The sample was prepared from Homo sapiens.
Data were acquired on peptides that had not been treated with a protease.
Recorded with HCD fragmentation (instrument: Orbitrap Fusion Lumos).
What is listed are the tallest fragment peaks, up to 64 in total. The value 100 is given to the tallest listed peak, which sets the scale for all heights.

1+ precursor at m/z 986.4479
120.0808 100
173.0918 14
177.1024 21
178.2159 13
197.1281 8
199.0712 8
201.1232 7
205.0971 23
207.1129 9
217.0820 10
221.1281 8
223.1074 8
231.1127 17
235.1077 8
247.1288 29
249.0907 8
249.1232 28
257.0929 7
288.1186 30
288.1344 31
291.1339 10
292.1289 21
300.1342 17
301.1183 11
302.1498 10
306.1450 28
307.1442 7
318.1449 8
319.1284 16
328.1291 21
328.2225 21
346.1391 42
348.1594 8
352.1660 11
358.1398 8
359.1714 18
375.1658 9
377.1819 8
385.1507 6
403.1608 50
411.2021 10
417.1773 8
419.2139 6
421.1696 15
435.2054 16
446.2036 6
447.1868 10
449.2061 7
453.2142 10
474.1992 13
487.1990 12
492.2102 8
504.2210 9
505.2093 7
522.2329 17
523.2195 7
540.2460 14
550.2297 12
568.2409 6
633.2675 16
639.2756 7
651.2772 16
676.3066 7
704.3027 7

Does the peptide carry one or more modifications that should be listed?
Nope.

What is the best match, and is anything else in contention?
ESFGFTADL [confident]

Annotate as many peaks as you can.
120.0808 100 imm(F)
173.0918 14 unknown
177.1024 21 unknown
178.2159 13 unknown
197.1281 8 unknown
199.0712 8 unknown
201.1232 7 unknown
205.0971 23 unknown
207.1129 9 unknown
217.0820 10 b2
221.1281 8 unknown
223.1074 8 unknown
231.1127 17 unknown
235.1077 8 unknown
247.1288 29 y2
249.0907 8 unknown
249.1232 28 unknown
257.0929 7 unknown
288.1186 30 int TAD
288.1344 31 int GFT-H2O
291.1339 10 unknown
292.1289 21 int SFG
300.1342 17 unknown
301.1183 11 unknown
302.1498 10 unknown
306.1450 28 int GFT
307.1442 7 unknown
318.1449 8 unknown
319.1284 16 unknown
328.1291 21 unknown
328.2225 21 unknown
346.1391 42 unknown
348.1594 8 unknown
352.1660 11 int FGF
358.1398 8 unknown
359.1714 18 unknown
375.1658 9 unknown
377.1819 8 int GFTA
385.1507 6 unknown
403.1608 50 b4-H2O
411.2021 10 unknown
417.1773 8 unknown
419.2139 6 y4
421.1696 15 b4
435.2054 16 unknown
446.2036 6 unknown
447.1868 10 unknown
449.2061 7 unknown
453.2142 10 int FGFT
474.1992 13 unknown
487.1990 12 unknown
492.2102 8 unknown
504.2210 9 unknown
505.2093 7 unknown
522.2329 17 unknown
523.2195 7 unknown
540.2460 14 a5
550.2297 12 b5-H2O
568.2409 6 b5
633.2675 16 unknown
639.2756 7 unknown
651.2772 16 b6-H2O
676.3066 7 unknown
704.3027 7 unknown